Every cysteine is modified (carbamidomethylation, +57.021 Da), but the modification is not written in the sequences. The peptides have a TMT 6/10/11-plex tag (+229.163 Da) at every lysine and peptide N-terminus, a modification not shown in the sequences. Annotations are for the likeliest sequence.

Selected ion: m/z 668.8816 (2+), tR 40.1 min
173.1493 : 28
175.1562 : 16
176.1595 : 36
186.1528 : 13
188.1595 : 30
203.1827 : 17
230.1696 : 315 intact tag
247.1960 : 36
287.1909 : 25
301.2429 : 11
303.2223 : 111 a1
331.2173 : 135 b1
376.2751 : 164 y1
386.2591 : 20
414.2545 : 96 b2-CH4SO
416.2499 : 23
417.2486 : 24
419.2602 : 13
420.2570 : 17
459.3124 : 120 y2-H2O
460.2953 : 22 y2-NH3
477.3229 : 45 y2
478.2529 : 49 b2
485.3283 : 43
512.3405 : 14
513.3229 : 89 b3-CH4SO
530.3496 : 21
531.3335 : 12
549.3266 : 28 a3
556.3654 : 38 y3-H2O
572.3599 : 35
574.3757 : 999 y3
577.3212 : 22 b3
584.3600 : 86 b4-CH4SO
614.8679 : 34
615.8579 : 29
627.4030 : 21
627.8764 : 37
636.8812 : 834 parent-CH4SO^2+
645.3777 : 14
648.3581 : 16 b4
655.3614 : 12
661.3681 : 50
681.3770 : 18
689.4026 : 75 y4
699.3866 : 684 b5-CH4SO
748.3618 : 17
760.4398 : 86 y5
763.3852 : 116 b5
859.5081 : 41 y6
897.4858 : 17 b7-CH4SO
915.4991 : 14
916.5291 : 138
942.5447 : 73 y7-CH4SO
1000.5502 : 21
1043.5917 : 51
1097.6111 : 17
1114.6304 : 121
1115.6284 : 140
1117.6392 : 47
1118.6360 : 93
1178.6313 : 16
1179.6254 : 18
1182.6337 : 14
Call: TM[Oxidation]VADPTK (0.99)
Modifications: oxidation on M2; Theoretical neutral mass: 1335.7474 Da; Precursor mass error: +0.9 ppm; Neutral mass: 1335.749 Da

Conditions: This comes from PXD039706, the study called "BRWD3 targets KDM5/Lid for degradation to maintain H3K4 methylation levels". Taxonomy: Drosophila melanogaster. Sample conditions: material: embryos; time: 18-24 h after egg laying; extract: anti-HA immunoprecipitation; mixed conditions: BRWD3-HA IP and Oregon-R control IP, 3 replicates each. enzyme=trypsin. Acquired on Orbitrap Fusion with HCD.